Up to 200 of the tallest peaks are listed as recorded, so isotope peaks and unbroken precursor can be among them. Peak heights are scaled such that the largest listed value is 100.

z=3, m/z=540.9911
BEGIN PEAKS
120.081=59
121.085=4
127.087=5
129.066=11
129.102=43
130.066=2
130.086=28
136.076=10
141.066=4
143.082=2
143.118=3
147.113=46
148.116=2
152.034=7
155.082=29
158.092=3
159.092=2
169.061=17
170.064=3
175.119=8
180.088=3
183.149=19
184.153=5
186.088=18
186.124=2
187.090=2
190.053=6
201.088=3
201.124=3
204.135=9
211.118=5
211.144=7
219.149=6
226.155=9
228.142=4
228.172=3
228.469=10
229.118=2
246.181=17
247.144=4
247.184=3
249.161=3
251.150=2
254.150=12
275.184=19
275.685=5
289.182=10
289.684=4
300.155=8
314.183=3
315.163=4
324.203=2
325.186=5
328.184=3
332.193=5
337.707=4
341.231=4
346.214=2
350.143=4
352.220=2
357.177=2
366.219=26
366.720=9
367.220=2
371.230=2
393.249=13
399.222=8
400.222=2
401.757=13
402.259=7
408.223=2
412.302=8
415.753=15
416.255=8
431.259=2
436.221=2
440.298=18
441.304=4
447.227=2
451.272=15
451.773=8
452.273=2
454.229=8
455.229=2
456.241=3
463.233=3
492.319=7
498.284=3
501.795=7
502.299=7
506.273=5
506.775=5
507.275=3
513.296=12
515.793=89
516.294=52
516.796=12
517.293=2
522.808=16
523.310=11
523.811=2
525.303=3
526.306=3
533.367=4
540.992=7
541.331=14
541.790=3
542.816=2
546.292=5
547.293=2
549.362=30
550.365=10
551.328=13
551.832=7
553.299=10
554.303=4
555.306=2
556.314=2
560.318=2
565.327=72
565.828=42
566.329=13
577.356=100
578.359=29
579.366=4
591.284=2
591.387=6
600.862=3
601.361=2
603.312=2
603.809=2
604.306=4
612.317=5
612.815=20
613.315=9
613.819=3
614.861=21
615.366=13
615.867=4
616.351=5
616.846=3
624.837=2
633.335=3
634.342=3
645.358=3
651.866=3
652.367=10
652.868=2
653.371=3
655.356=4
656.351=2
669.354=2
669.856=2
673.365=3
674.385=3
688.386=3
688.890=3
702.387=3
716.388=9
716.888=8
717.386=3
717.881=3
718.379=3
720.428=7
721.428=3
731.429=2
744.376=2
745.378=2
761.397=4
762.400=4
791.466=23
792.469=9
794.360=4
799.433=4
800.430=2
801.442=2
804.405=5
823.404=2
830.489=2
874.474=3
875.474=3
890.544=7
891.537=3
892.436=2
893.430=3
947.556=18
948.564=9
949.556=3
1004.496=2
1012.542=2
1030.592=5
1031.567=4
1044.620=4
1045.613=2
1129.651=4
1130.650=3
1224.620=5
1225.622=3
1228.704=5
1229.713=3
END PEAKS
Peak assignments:
147.113,y1+ +K
246.181,y2+ +V
393.249,y3+ +F
492.319,y4+ +V
591.387,y5+ +V
720.428,y6+ +E
791.466,y7+ +A
947.556,y9+ +GV
522.808,y10++ +P
341.231,b3+ +ARL
440.298,b4+ +V
577.356,b5+ +H
289.182,b5++
337.707,b6++ +P
731.429,b7+ +G
366.219,b7++
415.753,b8++ +V
451.272,b9++ +A
515.793,b10++ +E
1129.651,b11+ +V
565.327,b11++
614.861,b12++ +V
129.102,y1-H2O+
130.086,y1-NH3+
228.172,y2-H2O+
211.118,b2-NH3+
324.203,b3-NH3+
412.302,a4+
549.362,a5+
540.992,precursor+++
127.087,internal PG-CO
155.082,internal PG
201.088,internal AE
201.124,internal EV-CO
219.149,internal VF-CO
229.118,internal EV
247.144,internal VF
254.150,internal PGV
300.155,internal VAE
325.186,internal PGVA
328.184,internal EVV
346.214,internal VVF
357.177,internal GVAE
399.222,internal VAEV
454.229,internal PGVAE
553.299,internal PGVAEV
120.081,F immonium
121.085,F immonium 13C
148.116,y1+ 13C
247.184,y2+ 13C
289.684,b5++ 13C
366.720,b7++ 13C
367.220,b7++ 13C2
400.222,internal VAEV 13C
416.255,b8++ 13C
441.304,b4+ 13C
451.773,b9++ 13C
452.273,b9++ 13C2
455.229,internal PGVAE 13C
516.294,b10++ 13C
516.796,b10++ 13C2
517.293,b10++ 13C3
523.310,y10++ 13C
523.811,y10++ 13C2
550.365,a5+ 13C
554.303,internal PGVAEV 13C
555.306,internal PGVAEV 13C2
565.828,b11++ 13C
566.329,b11++ 13C2
578.359,b5+ 13C
579.366,b5+ 13C2
615.366,b12++ 13C
615.867,b12++ 13C2
721.428,y6+ 13C
792.469,y7+ 13C
948.564,y9+ 13C
1130.650,b11+ 13C
Candidate: ARLVHPGVAEVVFVK
Estimated probability: 0.99
PTMs: none; Elemental formula: C76H125N21O18; Calculated mass: 1619.9511 Da; Error: +0.2 ppm; Explained intensity: 65%; Backbone bonds with an ion: 12 of 14; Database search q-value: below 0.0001; From protein: Polymerase delta-interacting protein 3 (POLDIP3, Q9BY77); Protein positions: 309-323; Taxon: Homo sapiens

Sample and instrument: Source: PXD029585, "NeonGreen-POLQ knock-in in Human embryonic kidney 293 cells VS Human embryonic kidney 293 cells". The material is from Homo sapiens. Nuclear extracts (5 mg) immunoprecipitated with mNeonGreen-Trap magnetic agarose beads, on-bead trypsin/LysC digestion, C18 StageTip desalting; label-free nanoLC-MS/MS on Orbitrap Exploris 480. Recorded for this sample: strain: HEK-293T; material: nuclear extract; extract: mNeonGreen-Trap immunoprecipitation. The sample was digested using trypsin. Instrument: Orbitrap Exploris 480; fragmentation: HCD.